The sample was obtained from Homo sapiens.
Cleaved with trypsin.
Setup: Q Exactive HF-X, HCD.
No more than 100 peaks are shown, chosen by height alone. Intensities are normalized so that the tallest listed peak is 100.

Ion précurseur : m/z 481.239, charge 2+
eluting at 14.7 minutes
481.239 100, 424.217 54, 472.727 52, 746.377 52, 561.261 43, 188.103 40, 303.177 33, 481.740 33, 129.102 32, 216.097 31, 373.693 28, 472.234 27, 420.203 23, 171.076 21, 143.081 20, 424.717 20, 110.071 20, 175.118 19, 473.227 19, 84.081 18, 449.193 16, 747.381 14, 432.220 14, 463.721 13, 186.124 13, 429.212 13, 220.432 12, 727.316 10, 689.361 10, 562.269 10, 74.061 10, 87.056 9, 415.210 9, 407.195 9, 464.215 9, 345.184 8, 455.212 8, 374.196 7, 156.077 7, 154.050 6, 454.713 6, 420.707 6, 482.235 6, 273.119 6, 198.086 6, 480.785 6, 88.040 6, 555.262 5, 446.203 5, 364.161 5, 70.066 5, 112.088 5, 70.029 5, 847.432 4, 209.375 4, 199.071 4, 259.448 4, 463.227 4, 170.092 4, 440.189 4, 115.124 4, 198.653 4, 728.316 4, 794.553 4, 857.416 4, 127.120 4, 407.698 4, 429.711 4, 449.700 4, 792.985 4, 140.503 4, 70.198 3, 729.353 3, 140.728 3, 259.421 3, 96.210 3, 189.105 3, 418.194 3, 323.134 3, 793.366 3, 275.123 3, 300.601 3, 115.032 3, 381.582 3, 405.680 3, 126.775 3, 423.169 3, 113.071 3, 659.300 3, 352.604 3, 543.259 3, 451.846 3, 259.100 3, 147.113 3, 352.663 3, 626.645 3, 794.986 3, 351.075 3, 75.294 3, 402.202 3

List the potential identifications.
NTGKEEQR (firm)

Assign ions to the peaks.
immonium T 74.06, immonium K-NH3 84.08, a1 87.06, immonium R-NH3 112.09, y1 175.12, int. GK 186.12, a2 188.10, a2 M+1 189.11, b2-H2O 198.09, b2-NH3 199.07, b2 216.10, b3 273.12, y2 303.18, y5²⁺ 345.18, y6²⁺ 373.69, y6²⁺ M+1 374.20, y7-H2O²⁺ 415.21, y7²⁺ 424.22, y7²⁺ M+1 424.72, y3 432.22, p-H2O²⁺ 472.23, p-NH3²⁺ 472.73, p-NH3²⁺ M+1 473.23, p²⁺ 481.24, p²⁺ M+1 481.74, y4 561.26, y4 M+1 562.27, b6 659.30, y5 689.36, y6-NH3 729.35, y6 746.38, y6 M+1 747.38, y7 847.43

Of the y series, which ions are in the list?
y1, y2, y3, y4, y5, y6 and y7.

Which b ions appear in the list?
b2, b3 and b6.